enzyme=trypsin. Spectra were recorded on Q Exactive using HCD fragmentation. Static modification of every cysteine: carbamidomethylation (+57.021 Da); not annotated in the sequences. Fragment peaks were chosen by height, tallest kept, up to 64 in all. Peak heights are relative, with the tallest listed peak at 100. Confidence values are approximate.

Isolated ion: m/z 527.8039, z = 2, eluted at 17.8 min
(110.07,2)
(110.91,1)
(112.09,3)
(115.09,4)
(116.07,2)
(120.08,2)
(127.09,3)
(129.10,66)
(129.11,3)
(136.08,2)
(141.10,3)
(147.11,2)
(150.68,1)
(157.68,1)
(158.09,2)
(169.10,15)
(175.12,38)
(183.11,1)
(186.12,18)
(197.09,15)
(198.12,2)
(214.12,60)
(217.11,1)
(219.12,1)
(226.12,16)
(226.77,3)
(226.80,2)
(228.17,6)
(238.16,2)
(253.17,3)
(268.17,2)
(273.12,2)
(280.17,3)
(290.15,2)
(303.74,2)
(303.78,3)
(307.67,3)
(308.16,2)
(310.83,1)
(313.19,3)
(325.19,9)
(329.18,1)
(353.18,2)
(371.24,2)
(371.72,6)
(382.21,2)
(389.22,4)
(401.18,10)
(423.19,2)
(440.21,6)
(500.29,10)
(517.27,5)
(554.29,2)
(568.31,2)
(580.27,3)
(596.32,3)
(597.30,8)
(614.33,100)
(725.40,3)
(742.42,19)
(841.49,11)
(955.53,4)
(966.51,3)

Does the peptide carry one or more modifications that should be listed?
None.

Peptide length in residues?
Length: 9 residues.

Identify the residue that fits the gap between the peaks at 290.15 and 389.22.
Difference 99.07, in line with valine (V) (residue mass 99.07).

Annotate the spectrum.
imm R-NH3 (112.09); imm R (129.11); y1-NH3 (158.09); y1 (175.12); a2 (186.12); b2-NH3 (197.09); int. PQ-CO (198.12); b2 (214.12); int. PQ (226.12); int. VK (228.17); y2-NH3 (273.12); y2 (290.15); y5++ (307.67); b3 (313.19); b6-NH3++ (325.19); y6++ (371.72); y3 (389.22); int. PQVD (440.21); y4 (517.27); y5-H2O (596.32); y5-NH3 (597.30); y5 (614.33); y6 (742.42); y7 (841.49); y8 (955.53)

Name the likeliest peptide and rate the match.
{"VNVKPQVDR": 0.99}

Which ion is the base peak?
That's y5 at m/z 614.33, in other words the last 5 residues (PQVDR), charge 1+.